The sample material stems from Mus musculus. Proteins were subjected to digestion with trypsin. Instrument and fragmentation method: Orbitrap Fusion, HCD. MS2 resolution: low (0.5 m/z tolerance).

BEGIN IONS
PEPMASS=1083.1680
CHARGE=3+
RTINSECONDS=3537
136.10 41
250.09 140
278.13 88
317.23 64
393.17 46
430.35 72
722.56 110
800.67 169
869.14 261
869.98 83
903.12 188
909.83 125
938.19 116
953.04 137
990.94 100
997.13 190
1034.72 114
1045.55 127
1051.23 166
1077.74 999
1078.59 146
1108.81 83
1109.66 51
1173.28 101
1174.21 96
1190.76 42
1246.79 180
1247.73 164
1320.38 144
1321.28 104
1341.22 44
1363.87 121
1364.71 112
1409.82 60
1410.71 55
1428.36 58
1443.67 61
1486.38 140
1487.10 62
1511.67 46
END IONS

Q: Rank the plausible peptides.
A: NYDESFFEDQVHHRPPASEYTMHLGLK
Assignment confidence: high, 99%

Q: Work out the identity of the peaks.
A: 869.14 is y15²⁺ | 997.13 is b25³⁺ | 903.12 is b14²⁺ | 1246.79 is y21²⁺ | 800.67 is y14²⁺ | 1051.23 is y18²⁺ | 1320.38 is y22²⁺ | 250.09 is a2 | 1045.55 is y26³⁺ | 909.83 is y23³⁺ | 1363.87 is y23²⁺ | 1034.72 is b26³⁺ | 722.56 is y13²⁺ | 1173.28 is y20²⁺ | 278.13 is b2 | 1108.81 is y19²⁺ | 430.35 is y4 | 317.23 is y3 | 1443.67 is y13 | 1409.82 is b23²⁺ | 1428.36 is y24²⁺ | 1511.67 is b12 | 393.17 is b3 | 1341.22 is b22²⁺ | 136.10 is Imm-Y

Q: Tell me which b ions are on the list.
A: b2, b3, b12, b14, b22, b23, b25 and b26.

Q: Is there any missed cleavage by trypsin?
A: No, none.